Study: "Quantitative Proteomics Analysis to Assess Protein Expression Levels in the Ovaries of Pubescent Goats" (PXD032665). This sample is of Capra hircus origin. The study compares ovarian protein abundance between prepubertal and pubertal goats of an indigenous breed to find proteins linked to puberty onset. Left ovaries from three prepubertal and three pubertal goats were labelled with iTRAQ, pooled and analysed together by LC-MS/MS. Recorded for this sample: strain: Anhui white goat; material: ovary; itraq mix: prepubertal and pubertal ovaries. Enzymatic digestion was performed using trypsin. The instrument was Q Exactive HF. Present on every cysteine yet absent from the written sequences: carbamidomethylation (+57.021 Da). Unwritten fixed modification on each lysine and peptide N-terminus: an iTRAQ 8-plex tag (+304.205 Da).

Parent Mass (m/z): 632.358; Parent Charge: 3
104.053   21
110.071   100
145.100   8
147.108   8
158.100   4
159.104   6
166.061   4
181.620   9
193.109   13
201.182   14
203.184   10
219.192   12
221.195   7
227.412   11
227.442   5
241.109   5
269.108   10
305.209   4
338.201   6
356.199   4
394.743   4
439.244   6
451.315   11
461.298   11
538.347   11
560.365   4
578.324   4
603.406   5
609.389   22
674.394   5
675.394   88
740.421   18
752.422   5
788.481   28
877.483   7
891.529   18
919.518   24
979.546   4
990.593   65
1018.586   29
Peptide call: unknown